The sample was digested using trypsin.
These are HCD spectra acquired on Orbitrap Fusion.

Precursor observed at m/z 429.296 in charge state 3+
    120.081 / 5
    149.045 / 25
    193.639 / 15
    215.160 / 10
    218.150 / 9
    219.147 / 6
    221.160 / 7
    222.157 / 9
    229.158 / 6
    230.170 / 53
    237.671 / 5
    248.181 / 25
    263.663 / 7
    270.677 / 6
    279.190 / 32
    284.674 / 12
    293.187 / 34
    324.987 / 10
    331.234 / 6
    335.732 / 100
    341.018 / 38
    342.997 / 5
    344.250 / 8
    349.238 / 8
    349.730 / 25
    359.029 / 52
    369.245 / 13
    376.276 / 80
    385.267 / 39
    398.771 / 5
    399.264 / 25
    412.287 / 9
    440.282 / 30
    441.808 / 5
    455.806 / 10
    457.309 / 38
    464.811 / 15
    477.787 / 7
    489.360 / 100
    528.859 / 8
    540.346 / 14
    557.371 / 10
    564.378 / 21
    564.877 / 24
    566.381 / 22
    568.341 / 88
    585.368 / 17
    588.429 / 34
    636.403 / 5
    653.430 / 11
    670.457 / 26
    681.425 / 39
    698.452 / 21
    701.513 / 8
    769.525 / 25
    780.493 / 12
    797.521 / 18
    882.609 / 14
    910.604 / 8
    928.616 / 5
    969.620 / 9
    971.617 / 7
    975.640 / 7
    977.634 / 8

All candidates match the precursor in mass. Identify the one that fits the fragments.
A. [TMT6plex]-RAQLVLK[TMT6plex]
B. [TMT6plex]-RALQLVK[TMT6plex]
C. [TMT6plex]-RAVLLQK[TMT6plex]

Select A ([TMT6plex]-RAQLVLK[TMT6plex]).

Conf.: 99%
Fragment annotation: 193.639 b1^2 | 229.158 b2^2 | 230.170 cleaved tag | 284.674 b3-NH3^2 | 293.187 b3^2 | 349.730 b4^2 | 376.276 y1 | 399.264 b5^2 | 440.282 b2-NH3 | 455.806 b6^2 | 457.309 b2 | 489.360 y2 | 557.371 a3 | 568.341 b3-NH3 | 585.368 b3 | 588.429 y3 | 670.457 a4 | 681.425 b4-NH3 | 698.452 b4 | 701.513 y4 | 769.525 a5 | 780.493 b5-NH3 | 797.521 b5 | 882.609 a6 | 910.604 b6